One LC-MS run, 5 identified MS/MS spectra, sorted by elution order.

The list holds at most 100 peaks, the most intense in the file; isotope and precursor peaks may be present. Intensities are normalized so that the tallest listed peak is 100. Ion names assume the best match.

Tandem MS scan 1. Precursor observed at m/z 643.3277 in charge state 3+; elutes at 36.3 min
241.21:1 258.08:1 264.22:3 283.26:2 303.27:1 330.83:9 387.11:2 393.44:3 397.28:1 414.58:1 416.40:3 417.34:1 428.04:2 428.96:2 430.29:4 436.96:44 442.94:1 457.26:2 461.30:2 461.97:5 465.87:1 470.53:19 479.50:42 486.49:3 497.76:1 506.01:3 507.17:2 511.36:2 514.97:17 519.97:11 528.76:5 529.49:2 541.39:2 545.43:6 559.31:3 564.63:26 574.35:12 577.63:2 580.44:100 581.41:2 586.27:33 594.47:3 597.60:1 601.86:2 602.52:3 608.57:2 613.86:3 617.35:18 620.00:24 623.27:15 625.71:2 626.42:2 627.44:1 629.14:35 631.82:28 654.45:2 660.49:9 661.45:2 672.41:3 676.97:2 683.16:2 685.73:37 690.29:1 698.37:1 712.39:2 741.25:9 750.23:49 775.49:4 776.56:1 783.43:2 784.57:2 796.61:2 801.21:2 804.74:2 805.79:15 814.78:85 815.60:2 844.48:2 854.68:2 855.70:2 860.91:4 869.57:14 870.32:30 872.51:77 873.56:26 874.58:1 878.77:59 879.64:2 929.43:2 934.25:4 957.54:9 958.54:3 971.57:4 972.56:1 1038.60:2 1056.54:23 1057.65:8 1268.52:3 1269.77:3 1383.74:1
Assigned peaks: y5^2+ = 330.83 | y3 = 416.40 | b4 = 430.29 | y7^2+ = 436.96 | b8^2+ = 479.50 | y8^2+ = 486.49 | b9-18^2+ = 519.97 | b9^2+ = 528.76 | y4 = 545.43 | b5 = 559.31 | y9^2+ = 564.63 | b10^2+ = 577.63 | y14^3+ = 586.27 | y15^3+ or y10-18^2+ = 620.00 | y10^2+ = 629.14 | b6-18 = 654.45 | y5 = 660.49 | y5 M+1 = 661.45 | b6 = 672.41 | y11^2+ = 685.73 | y12-18^2+ or y12-17^2+ = 741.25 | y12^2+ = 750.23 | y6 = 775.49 | y6 M+1 = 776.56 | b7 = 801.21 | y13-18^2+ or y13-17^2+ = 805.79 | y13^2+ = 814.78 | y14-18^2+ = 869.57 | y7 = 872.51 | y7 M+1 = 873.56 | y14^2+ = 878.77 | b8 = 957.54 | b8 M+1 = 958.54 | y8 = 971.57 | y8 M+1 = 972.56 | b9 = 1056.54 | b9 M+1 = 1057.65 | b11 = 1268.52
Proposed peptide: ATQEEIERVPDDELKR
P(correct): 99%
Other candidates: none
Modified residues: none | Elemental formula: C80H134N24O31 | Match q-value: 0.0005 | Measured neutral mass: 1926.961 Da

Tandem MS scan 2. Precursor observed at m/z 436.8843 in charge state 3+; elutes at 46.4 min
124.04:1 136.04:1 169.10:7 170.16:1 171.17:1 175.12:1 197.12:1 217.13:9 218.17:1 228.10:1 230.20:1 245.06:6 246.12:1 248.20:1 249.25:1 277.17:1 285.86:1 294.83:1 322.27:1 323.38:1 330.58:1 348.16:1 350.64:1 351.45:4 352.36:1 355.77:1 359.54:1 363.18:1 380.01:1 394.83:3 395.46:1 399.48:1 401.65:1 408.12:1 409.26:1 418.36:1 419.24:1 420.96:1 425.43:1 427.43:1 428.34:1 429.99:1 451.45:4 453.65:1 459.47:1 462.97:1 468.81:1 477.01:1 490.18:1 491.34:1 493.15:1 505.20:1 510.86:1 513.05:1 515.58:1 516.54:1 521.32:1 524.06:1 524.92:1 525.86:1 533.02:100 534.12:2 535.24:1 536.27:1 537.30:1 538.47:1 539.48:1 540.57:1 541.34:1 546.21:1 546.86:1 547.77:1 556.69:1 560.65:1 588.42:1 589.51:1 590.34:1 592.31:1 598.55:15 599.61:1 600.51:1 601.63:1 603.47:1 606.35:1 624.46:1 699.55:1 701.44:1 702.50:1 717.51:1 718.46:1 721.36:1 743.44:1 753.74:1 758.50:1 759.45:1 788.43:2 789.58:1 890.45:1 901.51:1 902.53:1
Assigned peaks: a2 = 217.13 | b2 = 245.06 | y6^2+ = 394.83 | y7^2+ = 451.45 | y8^2+ = 533.02 | y9^2+ = 598.55 | y6 = 788.43 | y6 M+1 = 789.58
Proposed peptide: IMYLAEEHFR
P(correct): 90%
Other candidates: none
Modified residues: none | Elemental formula: C60H89N15O16S | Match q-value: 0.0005 | Measured neutral mass: 1307.631 Da

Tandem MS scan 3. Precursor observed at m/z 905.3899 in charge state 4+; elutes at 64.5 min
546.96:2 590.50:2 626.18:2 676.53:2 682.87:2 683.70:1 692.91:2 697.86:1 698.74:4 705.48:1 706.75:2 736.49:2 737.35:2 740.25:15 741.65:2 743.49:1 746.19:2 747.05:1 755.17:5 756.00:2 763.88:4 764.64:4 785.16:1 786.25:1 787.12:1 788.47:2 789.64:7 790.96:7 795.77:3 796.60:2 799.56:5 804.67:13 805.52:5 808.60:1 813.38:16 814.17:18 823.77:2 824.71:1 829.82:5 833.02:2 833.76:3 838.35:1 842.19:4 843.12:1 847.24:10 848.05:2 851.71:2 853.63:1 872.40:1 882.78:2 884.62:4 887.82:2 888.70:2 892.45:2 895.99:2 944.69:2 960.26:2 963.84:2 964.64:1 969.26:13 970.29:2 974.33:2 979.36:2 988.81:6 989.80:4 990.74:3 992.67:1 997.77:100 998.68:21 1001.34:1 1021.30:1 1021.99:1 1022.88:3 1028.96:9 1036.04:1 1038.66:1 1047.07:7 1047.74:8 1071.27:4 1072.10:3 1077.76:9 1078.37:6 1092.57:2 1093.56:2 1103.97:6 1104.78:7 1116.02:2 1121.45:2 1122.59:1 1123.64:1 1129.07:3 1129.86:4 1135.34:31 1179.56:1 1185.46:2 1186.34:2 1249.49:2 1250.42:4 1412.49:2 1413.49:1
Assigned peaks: y13^2+ = 740.25 | b13^2+ = 763.88 | b14^2+ = 813.38 | y15^2+ = 847.24 | y17^2+ = 969.26 | y18^2+ = 997.77 | y19^2+ = 1047.07 | y28^3+ = 1077.76 | y20^2+ = 1103.97 | b12 = 1412.49 | b12 M+1 = 1413.49
Proposed peptide: SEGDFDHWFGAYNVGEDDVNNASPEEAEAYRK
P(correct): 99%
Other candidates: none
Modified residues: none | Elemental formula: C157H216N42O58 | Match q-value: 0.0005 | Measured neutral mass: 3617.530 Da

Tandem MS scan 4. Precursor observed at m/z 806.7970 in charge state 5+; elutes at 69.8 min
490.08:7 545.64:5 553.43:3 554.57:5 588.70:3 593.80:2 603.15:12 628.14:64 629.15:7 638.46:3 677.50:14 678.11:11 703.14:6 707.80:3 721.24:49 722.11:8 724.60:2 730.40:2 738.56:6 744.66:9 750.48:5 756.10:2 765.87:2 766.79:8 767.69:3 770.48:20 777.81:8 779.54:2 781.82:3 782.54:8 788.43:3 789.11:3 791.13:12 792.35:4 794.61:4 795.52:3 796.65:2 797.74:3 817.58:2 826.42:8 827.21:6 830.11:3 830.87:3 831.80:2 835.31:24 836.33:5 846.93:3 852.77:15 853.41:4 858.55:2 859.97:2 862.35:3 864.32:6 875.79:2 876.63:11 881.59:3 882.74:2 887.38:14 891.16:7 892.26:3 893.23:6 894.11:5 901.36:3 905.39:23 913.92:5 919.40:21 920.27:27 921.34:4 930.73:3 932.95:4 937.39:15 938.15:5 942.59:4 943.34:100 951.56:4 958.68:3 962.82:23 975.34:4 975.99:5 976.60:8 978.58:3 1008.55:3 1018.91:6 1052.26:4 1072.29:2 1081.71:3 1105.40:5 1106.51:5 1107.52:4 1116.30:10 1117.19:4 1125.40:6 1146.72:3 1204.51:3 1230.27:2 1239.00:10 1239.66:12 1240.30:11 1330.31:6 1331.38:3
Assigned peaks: y10^2+ = 628.14 | y11^2+ = 677.50 | y12^2+ = 721.24 | y20^3+ = 791.13 | y14^2+ = 835.31 | y22^3+ = 852.77 | y7 = 881.59 | y7 M+1 = 882.74 | y24^3+ = 919.40 | y8 = 978.58 | b10 = 1105.40 | b21-18^2+ = 1116.30 | b11 = 1204.51 | b23^2+ = 1239.00
Proposed peptide: AITQGDEDM[Oxidation]QVAEAGQPFKESLDLSVFEPDHINVKR
P(correct): 98%
Other candidates: none
Modified residues: oxidation on M9 | Elemental formula: C174H273N47O61S | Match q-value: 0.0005 | Measured neutral mass: 4028.949 Da

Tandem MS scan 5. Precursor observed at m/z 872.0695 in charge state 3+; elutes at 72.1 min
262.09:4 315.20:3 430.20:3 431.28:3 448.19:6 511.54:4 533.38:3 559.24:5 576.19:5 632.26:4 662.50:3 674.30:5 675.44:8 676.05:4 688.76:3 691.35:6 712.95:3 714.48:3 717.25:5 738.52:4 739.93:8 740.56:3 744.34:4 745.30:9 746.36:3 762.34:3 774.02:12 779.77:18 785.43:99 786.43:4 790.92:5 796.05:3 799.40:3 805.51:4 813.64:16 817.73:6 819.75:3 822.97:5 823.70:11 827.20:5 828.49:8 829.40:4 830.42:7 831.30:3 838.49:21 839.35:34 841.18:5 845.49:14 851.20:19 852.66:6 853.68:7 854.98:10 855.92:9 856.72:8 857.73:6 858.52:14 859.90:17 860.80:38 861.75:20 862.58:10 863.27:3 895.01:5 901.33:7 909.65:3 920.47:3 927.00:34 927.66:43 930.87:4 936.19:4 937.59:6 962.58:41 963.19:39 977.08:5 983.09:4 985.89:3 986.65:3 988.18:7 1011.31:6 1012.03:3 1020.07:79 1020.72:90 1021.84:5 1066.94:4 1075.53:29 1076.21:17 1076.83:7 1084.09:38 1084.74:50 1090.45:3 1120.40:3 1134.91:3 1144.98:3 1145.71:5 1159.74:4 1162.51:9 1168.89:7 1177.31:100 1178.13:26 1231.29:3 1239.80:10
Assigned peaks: b2 = 262.09 | b3-18 = 430.20 | b3 = 448.19 | y4 = 533.38 | b4 = 576.19 | y5 = 662.50 | y11^2+ = 675.44 | b5 = 691.35 | y12^2+ = 739.93 | b6-18 = 744.34 | b6-17 = 745.30 | b6-17 M+1 = 746.36 | b6 = 762.34 | y19^3+ = 785.43 | y13^2+ = 813.64 | b7-17 = 858.52 | y7 = 920.47 | y15^2+ = 927.00 | y16^2+ = 962.58 | y17^2+ = 1020.07 | y18^2+ = 1084.09 | y19^2+ = 1177.31
Proposed peptide: FNWQDALNM[Oxidation]ESQLTEEEKMVR
P(correct): 99%
Other candidates: none
Modified residues: oxidation on M9 | Elemental formula: C111H172N30O39S2 | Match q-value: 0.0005 | Species: Magallana gigas | Measured neutral mass: 2613.187 Da

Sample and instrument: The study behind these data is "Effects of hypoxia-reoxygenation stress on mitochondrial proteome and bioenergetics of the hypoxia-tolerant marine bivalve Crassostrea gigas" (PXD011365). Organism: Magallana gigas. The sample: material: gill mitochondria. The sample was digested using trypsin. For these spectra the fragmentation method was CID. Fragments were measured at unit resolution, so match them within 0.5 m/z.